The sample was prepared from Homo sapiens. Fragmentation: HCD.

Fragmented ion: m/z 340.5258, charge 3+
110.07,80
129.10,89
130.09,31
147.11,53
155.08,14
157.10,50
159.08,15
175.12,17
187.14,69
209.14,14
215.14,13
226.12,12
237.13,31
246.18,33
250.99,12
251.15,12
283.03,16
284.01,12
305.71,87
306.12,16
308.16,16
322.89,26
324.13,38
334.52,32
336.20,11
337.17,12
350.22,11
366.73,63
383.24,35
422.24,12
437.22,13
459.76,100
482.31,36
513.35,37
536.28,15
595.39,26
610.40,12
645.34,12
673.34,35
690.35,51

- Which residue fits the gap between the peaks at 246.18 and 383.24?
  Difference 137.06, in line with histidine (H) (residue mass 137.06).

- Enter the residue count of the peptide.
  A total of 9 residues.

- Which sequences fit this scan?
  #1 TGEHLVHVK, firm, 99%

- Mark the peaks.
  110.07 -> H immonium; 129.10 -> y1-H2O; 130.09 -> y1-NH3; 147.11 -> y1; 159.08 -> b2; 209.14 -> int VH-CO; 237.13 -> int VH; 246.18 -> y2; 251.15 -> int HL; 306.12 -> int GEH-H2O; 324.13 -> int GEH; 334.52 -> prec-H2O+++; 336.20 -> int VHV; 350.22 -> int HLV; 366.73 -> y6++; 383.24 -> y3; 422.24 -> y7-H2O++; 437.22 -> int GEHL; 459.76 -> y8++; 482.31 -> y4; 595.39 -> y5

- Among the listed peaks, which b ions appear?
  b2.

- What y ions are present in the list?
  y1, y2, y3, y4, y5, y6 and y8.